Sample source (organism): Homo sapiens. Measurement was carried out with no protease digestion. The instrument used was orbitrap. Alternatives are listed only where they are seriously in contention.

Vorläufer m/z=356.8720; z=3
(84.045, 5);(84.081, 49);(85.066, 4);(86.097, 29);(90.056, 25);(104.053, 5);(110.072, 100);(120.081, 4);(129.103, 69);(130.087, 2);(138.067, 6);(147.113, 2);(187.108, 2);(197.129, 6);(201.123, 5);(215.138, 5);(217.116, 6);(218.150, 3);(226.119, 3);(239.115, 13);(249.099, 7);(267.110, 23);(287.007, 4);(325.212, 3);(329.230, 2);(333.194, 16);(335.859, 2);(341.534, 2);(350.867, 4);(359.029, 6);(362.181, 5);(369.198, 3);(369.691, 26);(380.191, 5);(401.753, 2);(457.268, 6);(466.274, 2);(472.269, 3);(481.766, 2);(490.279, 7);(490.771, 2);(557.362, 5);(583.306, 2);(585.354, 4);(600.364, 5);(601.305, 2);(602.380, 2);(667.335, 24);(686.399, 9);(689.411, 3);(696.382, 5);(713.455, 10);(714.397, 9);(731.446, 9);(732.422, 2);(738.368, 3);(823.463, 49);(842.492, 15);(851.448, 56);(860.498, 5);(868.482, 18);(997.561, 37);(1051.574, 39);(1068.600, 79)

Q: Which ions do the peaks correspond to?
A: 84.045 E-H2O immonium, 84.081 K-NH3 immonium, 86.097 L/I immonium, 90.056 y_1, 104.053 M immonium, 110.072 H immonium, 201.123 y_2-NH3, 218.150 y_2, 239.115 a_2, 249.099 b_2-H2O, 267.110 b_2, 350.867 precursor-H2O+++, 362.181 b_3-H2O, 369.691 b_6++, 380.191 b_3, 401.753 y_7++, 457.268 y_8-H2O++, 466.274 y_8++, 472.269 internal IMRA, 481.766 b_8-NH3++, 490.279 b_8++, 667.335 b_5, 689.411 y_6, 738.368 b_6, 823.463 a_7, 851.448 b_7, 1068.600 precursor

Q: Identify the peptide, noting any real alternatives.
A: HEIMRALKA
Probability: 99%

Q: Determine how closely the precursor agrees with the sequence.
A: Calculated m/z: 356.8709; error: +3.0 ppm.

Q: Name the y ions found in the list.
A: y1, y2, y6, y7 and y8.